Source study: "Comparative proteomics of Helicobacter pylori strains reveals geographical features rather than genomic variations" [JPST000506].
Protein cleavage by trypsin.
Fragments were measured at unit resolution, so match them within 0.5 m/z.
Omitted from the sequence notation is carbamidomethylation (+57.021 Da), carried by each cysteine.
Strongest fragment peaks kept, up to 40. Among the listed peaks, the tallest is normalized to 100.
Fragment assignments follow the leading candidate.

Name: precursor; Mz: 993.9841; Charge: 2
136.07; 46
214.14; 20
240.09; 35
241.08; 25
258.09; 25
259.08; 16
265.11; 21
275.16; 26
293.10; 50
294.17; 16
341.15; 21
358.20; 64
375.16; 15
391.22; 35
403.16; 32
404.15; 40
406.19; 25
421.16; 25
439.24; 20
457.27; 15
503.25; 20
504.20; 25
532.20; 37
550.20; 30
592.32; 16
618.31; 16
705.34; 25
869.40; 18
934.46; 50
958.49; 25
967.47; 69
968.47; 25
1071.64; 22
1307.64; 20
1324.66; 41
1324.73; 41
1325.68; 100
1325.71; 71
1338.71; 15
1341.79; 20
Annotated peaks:
294.17 y2 +FK
391.22 y3 +P
705.34 y6 +ANE
967.47 y8 +VY
1324.66 y11 +PFI
258.09 b2 +EQ
421.16 b3 +Y
550.20 b4 +E
503.25 y4-NH3
1307.64 y11-NH3
240.09 b2-H2O
403.16 b3-H2O
404.15 b3-NH3
532.20 b4-H2O
136.07 imm(Y)
968.47 y8 iso1
Possible peptides:
#1 EQYEIPFIVYANEPFK 99%
Mods: none
Formula: C96H135N19O27
Explained intensity: 41%
Cleavages seen: 8 of 15
Neutral mass: 1985.954 Da